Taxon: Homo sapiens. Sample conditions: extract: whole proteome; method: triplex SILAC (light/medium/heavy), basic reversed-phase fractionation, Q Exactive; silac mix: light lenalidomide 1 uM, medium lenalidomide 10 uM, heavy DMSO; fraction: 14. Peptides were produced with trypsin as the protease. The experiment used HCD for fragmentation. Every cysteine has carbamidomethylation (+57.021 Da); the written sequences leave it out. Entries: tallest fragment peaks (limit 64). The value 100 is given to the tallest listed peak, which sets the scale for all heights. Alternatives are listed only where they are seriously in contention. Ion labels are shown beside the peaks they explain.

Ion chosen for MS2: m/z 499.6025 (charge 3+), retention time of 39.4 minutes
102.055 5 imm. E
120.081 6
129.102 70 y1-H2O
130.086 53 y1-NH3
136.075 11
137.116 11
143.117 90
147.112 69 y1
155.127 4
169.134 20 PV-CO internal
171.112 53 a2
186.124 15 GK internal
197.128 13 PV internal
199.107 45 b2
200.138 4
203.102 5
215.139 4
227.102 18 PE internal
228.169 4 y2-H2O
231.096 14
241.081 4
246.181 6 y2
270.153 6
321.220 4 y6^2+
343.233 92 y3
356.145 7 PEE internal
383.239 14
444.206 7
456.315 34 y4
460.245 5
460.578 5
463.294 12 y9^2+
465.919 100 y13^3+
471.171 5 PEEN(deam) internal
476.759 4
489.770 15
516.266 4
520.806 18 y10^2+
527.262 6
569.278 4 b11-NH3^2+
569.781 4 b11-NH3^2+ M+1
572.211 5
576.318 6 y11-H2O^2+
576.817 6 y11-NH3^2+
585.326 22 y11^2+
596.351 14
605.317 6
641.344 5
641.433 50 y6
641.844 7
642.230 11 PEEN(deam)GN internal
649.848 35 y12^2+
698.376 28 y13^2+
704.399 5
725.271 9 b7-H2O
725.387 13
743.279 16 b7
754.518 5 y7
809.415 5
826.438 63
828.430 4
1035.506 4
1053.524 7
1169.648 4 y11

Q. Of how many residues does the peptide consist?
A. The peptide has 14 residues.

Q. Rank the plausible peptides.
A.
#1 TPEEN(deam)GNLGKIPVK | 0.99